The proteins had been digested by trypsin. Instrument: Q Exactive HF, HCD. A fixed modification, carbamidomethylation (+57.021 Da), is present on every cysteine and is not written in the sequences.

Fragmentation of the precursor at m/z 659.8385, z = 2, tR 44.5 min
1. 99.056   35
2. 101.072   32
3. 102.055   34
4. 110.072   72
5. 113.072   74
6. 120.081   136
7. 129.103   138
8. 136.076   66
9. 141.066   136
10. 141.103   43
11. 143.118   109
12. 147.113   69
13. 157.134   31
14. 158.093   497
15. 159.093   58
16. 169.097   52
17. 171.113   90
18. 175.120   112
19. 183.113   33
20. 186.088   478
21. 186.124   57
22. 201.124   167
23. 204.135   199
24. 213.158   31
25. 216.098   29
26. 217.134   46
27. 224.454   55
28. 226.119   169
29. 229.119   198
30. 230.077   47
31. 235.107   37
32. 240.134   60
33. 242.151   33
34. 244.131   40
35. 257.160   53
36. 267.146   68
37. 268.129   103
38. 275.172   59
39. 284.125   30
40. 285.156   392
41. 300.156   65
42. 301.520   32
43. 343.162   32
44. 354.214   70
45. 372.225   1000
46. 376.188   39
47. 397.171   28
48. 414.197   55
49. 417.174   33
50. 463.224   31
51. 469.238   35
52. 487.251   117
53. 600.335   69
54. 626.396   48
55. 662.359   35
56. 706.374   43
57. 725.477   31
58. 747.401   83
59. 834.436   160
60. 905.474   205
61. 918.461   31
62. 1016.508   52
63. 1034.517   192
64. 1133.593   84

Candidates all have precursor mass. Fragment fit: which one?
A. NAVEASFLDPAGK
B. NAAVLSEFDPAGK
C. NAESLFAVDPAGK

Result: A, NAVEASFLDPAGK. How many b and y ions match? 14 for A, 7 for B and 7 for C.

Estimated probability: 0.99
Labelled peaks:
mz,ion
372.225,y(4)
158.093,a(2)
186.088,b(2)
285.156,b(3)
905.474,y(9)
204.135,y(2)
229.119,int(VE)
1034.517,y(10)
226.119,int(PAG)
201.124,int(VE-CO)
834.436,y(8)
129.103,y(1)-H2O
120.081,imm F
487.251,y(5)
143.118,int(AV-CO)
268.129,b(3)-NH3
171.113,int(AV)
1133.593,y(11)
747.401,y(7)
354.214,y(4)-H2O
147.113,y(1)
600.335,y(6)
267.146,b(3)-H2O
300.156,int(AVE)
275.172,y(3)
186.124,y(2)-H2O
414.197,b(4)
257.160,a(3)
169.097,int(PA)
1016.508,y(10)-H2O
141.103,int(PA-CO)
376.188,int(FLD)
235.107,int(SF)
469.238,y(5)-H2O
102.055,imm E
284.125,int(DPA)
397.171,b(4)-NH3